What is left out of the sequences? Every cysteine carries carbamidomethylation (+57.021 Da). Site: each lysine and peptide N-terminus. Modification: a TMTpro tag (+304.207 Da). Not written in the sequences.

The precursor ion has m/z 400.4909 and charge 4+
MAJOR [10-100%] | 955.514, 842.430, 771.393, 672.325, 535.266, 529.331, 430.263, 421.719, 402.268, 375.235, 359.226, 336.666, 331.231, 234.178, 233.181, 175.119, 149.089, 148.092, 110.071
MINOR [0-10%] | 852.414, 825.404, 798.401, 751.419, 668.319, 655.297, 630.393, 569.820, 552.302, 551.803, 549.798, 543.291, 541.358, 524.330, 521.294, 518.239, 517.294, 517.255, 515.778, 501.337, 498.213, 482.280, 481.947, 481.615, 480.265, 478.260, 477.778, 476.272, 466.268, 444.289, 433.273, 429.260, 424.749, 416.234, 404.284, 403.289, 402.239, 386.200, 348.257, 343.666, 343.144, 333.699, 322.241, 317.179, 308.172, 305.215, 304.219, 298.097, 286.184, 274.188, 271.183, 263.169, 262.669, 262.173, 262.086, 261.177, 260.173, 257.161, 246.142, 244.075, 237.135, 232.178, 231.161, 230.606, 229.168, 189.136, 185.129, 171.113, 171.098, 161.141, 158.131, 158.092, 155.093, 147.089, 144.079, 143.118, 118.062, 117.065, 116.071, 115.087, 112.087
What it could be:
1. RPSGEQVPIRR, 0.90
Mods: only the fixed ones; Monoisotopic mass: 1597.9337 Da; Bonds covered: 7 of 10; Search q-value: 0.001; Protein: Glutamyl aminopeptidase (Enpep, P16406); Organism: Mus musculus; Observed mass: 1597.934 Da
Fragment annotation: 112.087 is R-NH3 immonium, 158.092 is y1-NH3, 175.119 is y1, 231.161 is b1++, 262.669 is y4-NH3++, 271.183 is y4++, 305.215 is tag ion, 416.234 is b5++, 477.778 is y8++, 480.265 is b6++, 521.294 is y9++, 524.330 is y4-NH3, 541.358 is y4, 569.820 is y10++

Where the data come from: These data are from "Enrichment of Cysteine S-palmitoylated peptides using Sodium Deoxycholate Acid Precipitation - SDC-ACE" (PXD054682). Species listed for the study: Acyrthosiphon pisum and Mus musculus. The sample: material: tissue membrane protein fraction (pooled TMT mix of six tissues); tmt channels: kidney, heart, brain, liver, brown adipose tissue, white adipose tissue (2 replicates each), tissue mixture; extract: SDC-ACE enriched de-palmitoylated peptides; method: TMTpro labelling, high pH RP fractionation, Orbitrap Exploris 480, HCD; fraction: high pH fraction 05. The sample was digested using trypsin. The fragments were produced by HCD.